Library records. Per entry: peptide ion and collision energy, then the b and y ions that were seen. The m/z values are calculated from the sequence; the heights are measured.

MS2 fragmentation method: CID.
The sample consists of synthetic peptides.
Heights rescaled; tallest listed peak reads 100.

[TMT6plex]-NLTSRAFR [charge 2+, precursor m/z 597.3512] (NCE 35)
m/z = 175.1190; ab = 20; id = y(1)
m/z = 322.1874; ab = 10; id = y(2)
m/z = 344.2131; ab = 40; id = b(1)
m/z = 393.2245; ab = 30; id = y(3)
m/z = 401.2426; ab = 30; id = b(5)(2+)
m/z = 425.7483; ab = 20; id = y(7)(2+)
m/z = 436.7612; ab = 20; id = b(6)(2+)
m/z = 457.2972; ab = 30; id = b(2)
m/z = 510.2954; ab = 90; id = b(7)(2+)
m/z = 549.3256; ab = 30; id = y(4)
m/z = 558.3448; ab = 70; id = b(3)
m/z = 636.3576; ab = 10; id = y(5)
m/z = 645.3769; ab = 20; id = b(4)
m/z = 737.4053; ab = 30; id = y(6)
m/z = 801.4780; ab = 20; id = b(5)
m/z = 850.4894; ab = 20; id = y(7)
m/z = 872.5151; ab = 10; id = b(6)
m/z = 1019.5836; ab = 100; id = b(7)

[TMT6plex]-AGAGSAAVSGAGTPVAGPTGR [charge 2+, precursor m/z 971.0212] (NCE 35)
m/z = 301.2073; ab = 7; id = b(1)
m/z = 333.1881; ab = 2; id = y(3)
m/z = 358.2288; ab = 13; id = b(2)
m/z = 429.2659; ab = 19; id = b(3)
m/z = 430.2408; ab = 9; id = y(4)
m/z = 486.2874; ab = 17; id = b(4)
m/z = 487.2623; ab = 28; id = y(5)
m/z = 558.2994; ab = 22; id = y(6)
m/z = 573.3194; ab = 26; id = b(5)
m/z = 644.3565; ab = 48; id = b(6)
m/z = 657.3679; ab = 3; id = y(7)
m/z = 715.3936; ab = 86; id = b(7)
m/z = 728.3812; ab = 3; id = y(17)(2+)
m/z = 754.4206; ab = 68; id = y(8)
m/z = 814.4620; ab = 80; id = b(8)
m/z = 855.4683; ab = 14; id = y(9)
m/z = 901.4941; ab = 34; id = b(9)
m/z = 912.4897; ab = 42; id = y(10)
m/z = 958.5155; ab = 10; id = b(10)
m/z = 983.5269; ab = 8; id = y(11)
m/z = 1029.5526; ab = 27; id = b(11)
m/z = 1040.5483; ab = 50; id = y(12)
m/z = 1086.5741; ab = 15; id = b(12)
m/z = 1127.5803; ab = 100; id = y(13)
m/z = 1187.6218; ab = 53; id = b(13)
m/z = 1226.6488; ab = 44; id = y(14)
m/z = 1284.6746; ab = 2; id = b(14)
m/z = 1297.6859; ab = 39; id = y(15)
m/z = 1368.7230; ab = 20; id = y(16)
m/z = 1383.7429; ab = 24; id = b(15)
m/z = 1454.7800; ab = 20; id = b(16)
m/z = 1455.7550; ab = 25; id = y(17)
m/z = 1511.8015; ab = 14; id = b(17)
m/z = 1512.7765; ab = 30; id = y(18)
m/z = 1583.8136; ab = 10; id = y(19)
m/z = 1640.8351; ab = 35; id = y(20)
m/z = 1766.9235; ab = 5; id = b(20)

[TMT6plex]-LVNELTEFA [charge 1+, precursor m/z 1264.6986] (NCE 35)
m/z = 442.3227; ab = 17; id = b(2)
m/z = 556.3656; ab = 24; id = b(3)
m/z = 685.4082; ab = 72; id = b(4)
m/z = 798.4922; ab = 65; id = b(5)
m/z = 899.5400; ab = 47; id = b(6)
m/z = 922.4517; ab = 1; id = y(8)
m/z = 1028.5825; ab = 100; id = b(7)
m/z = 1175.6510; ab = 25; id = b(8)

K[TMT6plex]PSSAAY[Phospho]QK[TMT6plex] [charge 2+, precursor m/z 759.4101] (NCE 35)
m/z = 376.2757; ab = 3; id = y(1)
m/z = 455.3179; ab = 97; id = b(2)
m/z = 504.3343; ab = 3; id = y(2)
m/z = 507.7466; ab = 1; id = b(7)(2+)
m/z = 532.2548; ab = 1; id = y(7)(2+)
m/z = 700.4191; ab = 5; id = b(5)
m/z = 818.4011; ab = 2; id = y(4)
m/z = 889.4382; ab = 2; id = y(5)
m/z = 976.4702; ab = 17; id = y(6)
m/z = 1063.5022; ab = 100; id = y(7)
m/z = 1142.5444; ab = 2; id = b(8)